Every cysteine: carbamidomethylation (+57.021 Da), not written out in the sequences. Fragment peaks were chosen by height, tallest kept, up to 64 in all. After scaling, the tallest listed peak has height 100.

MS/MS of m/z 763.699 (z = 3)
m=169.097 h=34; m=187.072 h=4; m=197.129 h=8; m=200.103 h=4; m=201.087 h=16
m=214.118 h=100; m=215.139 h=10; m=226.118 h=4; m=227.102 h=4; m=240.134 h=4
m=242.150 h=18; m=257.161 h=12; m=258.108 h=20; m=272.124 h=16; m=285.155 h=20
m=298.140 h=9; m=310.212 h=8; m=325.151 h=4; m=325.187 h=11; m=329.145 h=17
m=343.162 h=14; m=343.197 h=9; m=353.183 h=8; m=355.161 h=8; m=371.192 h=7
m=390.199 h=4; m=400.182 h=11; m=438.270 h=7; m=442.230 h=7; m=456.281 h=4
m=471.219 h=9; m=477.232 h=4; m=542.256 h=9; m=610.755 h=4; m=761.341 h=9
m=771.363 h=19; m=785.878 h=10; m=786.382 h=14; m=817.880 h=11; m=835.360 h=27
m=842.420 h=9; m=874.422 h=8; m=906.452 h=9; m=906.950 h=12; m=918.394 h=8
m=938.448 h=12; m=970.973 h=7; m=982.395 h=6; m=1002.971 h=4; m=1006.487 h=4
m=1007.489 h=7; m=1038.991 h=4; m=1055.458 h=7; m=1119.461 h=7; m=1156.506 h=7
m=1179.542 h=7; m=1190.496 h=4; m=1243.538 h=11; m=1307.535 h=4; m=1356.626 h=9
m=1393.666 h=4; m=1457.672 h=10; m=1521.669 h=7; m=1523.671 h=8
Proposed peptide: AAAAEGAIITLSTHM(+15.99)PNM(+15.99)SNEK (almost certain)
Modifications: oxidation on M15 and oxidation on M18
Calculated monoisotopic mass: 2288.0777 Da
Order taken from the database: T10-L11, P16-M18, N20-K22
Fragment annotation: 390.199 y3; 477.232 y4; 835.360 y7; 982.395 y8; 1119.461 y9; 610.755 y10^2+; 1307.535 y11; 1521.669 y13; 761.341 y13^2+; 817.880 y14^2+; 874.422 y15^2+; 938.448 y17^2+; 1002.971 y18^2+; 214.118 b3; 285.155 b4; 471.219 b6; 542.256 b7; 771.363 y7-64; 918.394 y8-64; 1055.458 y9-64; 1156.506 y10-64; 1243.538 y11-64; 1356.626 y12-64; 1457.672 y13-64; 785.878 y14-64^2+; 842.420 y15-64^2+; 906.452 y17-64^2+; 970.973 y18-64^2+; 257.161 a4; 242.150 int. GAI; 258.108 int. AEG; 272.124 int. AAE; 329.145 int. AAEG; 343.162 int. AAAE; 371.192 int. EGAI; 786.382 y14-64^2+ isotope; 906.950 y17-64^2+ isotope

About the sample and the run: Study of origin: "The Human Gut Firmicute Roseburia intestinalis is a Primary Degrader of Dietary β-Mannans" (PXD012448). The biological material was derived from Roseburia intestinalis L1-82. Sample details: strain: L1-82; genome: PRJNA30005; medium: YCFA with 0.5% acetylated galactoglucomannan; time: mid-exponential phase. Proteolysis: trypsin. Instrument: Q Exactive; fragmentation: HCD.